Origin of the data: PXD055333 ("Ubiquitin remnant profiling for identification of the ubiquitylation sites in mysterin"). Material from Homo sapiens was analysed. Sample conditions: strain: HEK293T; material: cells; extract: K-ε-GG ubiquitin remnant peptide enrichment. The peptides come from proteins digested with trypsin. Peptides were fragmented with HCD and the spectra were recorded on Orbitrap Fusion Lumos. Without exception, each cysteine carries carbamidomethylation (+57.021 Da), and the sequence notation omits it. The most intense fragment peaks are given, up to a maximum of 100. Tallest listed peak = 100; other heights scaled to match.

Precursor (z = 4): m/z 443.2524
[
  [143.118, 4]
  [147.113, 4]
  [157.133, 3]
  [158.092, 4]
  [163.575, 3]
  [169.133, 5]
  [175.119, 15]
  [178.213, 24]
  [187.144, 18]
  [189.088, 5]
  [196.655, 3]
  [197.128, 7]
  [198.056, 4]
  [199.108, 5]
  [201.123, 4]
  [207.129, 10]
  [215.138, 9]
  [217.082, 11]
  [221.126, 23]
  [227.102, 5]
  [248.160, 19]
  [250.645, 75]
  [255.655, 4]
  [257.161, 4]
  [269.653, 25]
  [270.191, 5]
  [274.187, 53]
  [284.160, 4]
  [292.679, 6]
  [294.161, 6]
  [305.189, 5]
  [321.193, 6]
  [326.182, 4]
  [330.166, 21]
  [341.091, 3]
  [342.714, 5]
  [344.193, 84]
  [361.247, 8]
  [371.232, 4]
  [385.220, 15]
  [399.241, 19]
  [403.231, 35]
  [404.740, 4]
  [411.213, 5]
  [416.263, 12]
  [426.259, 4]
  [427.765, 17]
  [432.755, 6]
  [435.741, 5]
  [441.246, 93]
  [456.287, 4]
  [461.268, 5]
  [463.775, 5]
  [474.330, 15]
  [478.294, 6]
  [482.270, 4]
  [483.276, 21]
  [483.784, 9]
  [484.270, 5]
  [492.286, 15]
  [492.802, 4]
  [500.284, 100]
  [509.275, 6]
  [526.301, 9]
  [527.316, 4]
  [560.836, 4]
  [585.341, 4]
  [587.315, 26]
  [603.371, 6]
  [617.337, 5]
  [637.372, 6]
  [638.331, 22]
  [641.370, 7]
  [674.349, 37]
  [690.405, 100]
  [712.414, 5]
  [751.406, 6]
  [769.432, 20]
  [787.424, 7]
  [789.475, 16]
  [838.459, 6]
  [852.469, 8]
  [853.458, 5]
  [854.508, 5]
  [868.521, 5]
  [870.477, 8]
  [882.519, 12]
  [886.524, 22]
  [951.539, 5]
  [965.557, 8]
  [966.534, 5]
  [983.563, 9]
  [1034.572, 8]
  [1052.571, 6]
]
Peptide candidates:
  RIEK[GG]GALTLSSPEVR | almost certain, 99%
PTMs: a diglycine remnant of ubiquitin on K4 | Molecular formula: C75H132N24O25 | Bonds covered: 12 of 14 | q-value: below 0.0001 | Protein's organism: Homo sapiens | Precursor neutral mass: 1768.980 Da | Order not fixed by the main ion series: R1-I2, G5-A6
Annotated peaks:
* 175.119 = y_1
* 274.187 = y_2
* 403.231 = y_3
* 500.284 = y_4
* 250.645 = y_4^2
* 587.315 = y_5
* 294.161 = y_5^2
* 674.349 = y_6
* 787.424 = y_7
* 270.191 = b_2
* 399.241 = b_3
* 641.370 = b_4
* 321.193 = b_4^2
* 769.432 = b_6
* 385.220 = b_6^2
* 882.519 = b_7
* 983.563 = b_8
* 492.286 = b_8^2
* 158.092 = y_1-NH3
* 257.161 = y_2-NH3
* 482.270 = y_4-H2O
* 870.477 = y_8-H2O
* 435.741 = y_8-H2O^2
* 432.755 = b_7-H2O^2
* 965.557 = b_8-H2O
* 966.534 = b_8-NH3
* 483.276 = b_8-H2O^2